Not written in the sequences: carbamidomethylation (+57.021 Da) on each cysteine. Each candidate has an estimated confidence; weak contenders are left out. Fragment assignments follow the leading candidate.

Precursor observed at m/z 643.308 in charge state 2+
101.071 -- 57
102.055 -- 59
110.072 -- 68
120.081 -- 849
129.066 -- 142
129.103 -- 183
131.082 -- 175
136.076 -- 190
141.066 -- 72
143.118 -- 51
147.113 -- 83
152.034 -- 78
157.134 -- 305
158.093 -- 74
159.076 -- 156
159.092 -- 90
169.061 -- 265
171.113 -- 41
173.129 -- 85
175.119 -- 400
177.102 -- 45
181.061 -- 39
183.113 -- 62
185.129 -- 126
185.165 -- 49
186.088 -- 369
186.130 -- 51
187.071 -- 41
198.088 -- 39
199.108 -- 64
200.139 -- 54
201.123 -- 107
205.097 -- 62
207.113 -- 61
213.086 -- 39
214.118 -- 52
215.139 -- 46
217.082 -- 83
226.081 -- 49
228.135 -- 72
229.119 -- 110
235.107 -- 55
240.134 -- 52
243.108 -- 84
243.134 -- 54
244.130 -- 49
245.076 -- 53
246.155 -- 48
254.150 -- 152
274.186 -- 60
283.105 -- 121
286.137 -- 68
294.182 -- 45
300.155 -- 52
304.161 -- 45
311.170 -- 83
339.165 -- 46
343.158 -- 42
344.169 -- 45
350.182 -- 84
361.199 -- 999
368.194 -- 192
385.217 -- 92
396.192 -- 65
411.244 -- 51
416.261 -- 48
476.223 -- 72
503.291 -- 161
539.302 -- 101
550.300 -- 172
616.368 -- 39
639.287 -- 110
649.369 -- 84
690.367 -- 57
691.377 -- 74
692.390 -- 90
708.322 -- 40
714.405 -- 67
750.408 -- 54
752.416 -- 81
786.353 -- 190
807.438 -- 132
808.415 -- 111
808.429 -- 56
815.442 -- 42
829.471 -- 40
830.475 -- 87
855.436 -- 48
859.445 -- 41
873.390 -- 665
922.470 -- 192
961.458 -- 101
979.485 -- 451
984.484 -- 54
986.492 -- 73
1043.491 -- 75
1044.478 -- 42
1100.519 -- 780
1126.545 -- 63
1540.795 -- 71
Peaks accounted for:
175.119	y1
361.199	y2
476.223	y3
639.287	y4
786.353	y5
873.390	y6
1043.491	y8
1100.519	y9
186.088	b2
243.108	b3
344.169	y2-NH3
169.061	b2-NH3
226.081	b3-NH3
283.105	b4-NH3
396.192	b5-NH3
158.093	a2
143.118	internal-GI-CO
171.113	internal-GI
173.129	internal-IS-CO
183.113	internal-IS-H2O
201.123	internal-IS
207.113	internal-SF-CO
228.135	internal-GGI
235.107	internal-SF
101.071	imm Q
120.081	imm F
136.076	imm Y
159.092	imm W
Shortlist:
  GQGGISFYDWR: probable
PTMs: none
Formula: C59H80N16O17
Theoretical neutral mass: 1284.5887 Da
Bonds covered: 8 of 10
Protein's organism: Sordaria macrospora
Measured neutral mass: 1284.601 Da

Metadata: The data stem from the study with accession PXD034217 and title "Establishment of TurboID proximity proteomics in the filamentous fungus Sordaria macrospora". The sample was obtained from Sordaria macrospora. Sample details: material: mycelium; medium: Sordaria Westergaard's medium with 50 nM biotin and 40 mg/L arginine; time: 4 days growth; treatment: biotin boost 10 µM, 30 min; extract: biotin affinity purification (Strep-Tactin). The enzyme used for digestion was trypsin. The measurements were made on Q Exactive HF. These are deconvoluted peaks, so an ion of higher charge, the precursor included, can appear at its 1+ m/z.